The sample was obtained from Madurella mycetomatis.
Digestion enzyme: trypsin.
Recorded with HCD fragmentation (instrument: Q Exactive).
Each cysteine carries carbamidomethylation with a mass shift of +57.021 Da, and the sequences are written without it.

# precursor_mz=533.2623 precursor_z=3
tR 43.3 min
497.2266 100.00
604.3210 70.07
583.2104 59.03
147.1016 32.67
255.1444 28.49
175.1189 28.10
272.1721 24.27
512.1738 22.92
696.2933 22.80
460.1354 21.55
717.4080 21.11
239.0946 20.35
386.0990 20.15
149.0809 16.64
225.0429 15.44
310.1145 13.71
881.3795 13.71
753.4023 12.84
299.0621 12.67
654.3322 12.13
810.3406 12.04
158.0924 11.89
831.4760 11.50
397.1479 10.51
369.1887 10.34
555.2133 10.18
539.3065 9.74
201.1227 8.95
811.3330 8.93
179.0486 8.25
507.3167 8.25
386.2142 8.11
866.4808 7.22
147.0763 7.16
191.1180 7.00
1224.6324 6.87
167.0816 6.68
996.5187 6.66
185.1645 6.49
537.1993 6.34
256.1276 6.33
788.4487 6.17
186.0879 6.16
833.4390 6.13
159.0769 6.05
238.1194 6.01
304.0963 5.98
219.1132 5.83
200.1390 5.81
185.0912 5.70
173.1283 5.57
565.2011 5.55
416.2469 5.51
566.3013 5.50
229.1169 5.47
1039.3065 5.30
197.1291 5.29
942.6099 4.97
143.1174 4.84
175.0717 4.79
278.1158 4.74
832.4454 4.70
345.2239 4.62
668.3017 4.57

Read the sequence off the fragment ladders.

Converting the precursor at m/z 533.2623 (3+) to neutral mass gives 1596.765 Da.

y ions, from the C-terminus, starting at water plus a proton (19.018):
y1 175.1189: +156.1011 = R
y2 272.1721: +97.0532 = P
y3 386.2142: +114.0421 = N
y5 604.3210: +218.1068 = possibly A + F
y6 717.4080: +113.0870 = L/I
y7 788.4487: +71.0407 = A
Last y ion to MH+: 809.32 = residues left unassigned

For the b series, read from the N-terminus and start from a proton (1.007):
b? 310.1145: +309.1072 = residues left unassigned
b? 397.1479: +87.0334 = S
b? 512.1738: +115.0259 = D
b? 583.2104: +71.0366 = A
b? 696.2933: +113.0829 = L/I
b? 810.3406: +114.0473 = N
b? 881.3795: +71.0389 = A

Combined: {309.1072}SDALNAL{218.1068}NPR. These steps give only the mass of each gap. L stands for leucine or isoleucine, which have the same mass.

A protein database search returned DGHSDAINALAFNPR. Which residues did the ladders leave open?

309.1072: DGH, 309.107 by calculation
218.1068: AF, 218.106 by calculation
Its calculated mass is 1596.764 Da, and the precursor gives 1596.765.

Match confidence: confident
Peak annotations: 604.3210 y5, 583.2104 b6, 255.1444 y2-NH3, 175.1189 y1, 272.1721 y2, 512.1738 b5, 696.2933 b7, 717.4080 y6, 310.1145 b3, 881.3795 b9, 810.3406 b8, 158.0924 y1-NH3, 397.1479 b4, 369.1887 y3-NH3, 555.2133 a6, 386.2142 y3, 191.1180 AF-CO internal, 788.4487 y7, 186.0879 NA internal, 219.1132 AF internal, 565.2011 b6-H2O, 668.3017 a7
Further peaks fit a co-eluting peptide: SSVPSAAELVDNIHR [z=3] - 175.0717 b2, 539.3065 y4, 654.3322 y5, 753.4023 y6, 866.4808 y7, 1224.6324 y11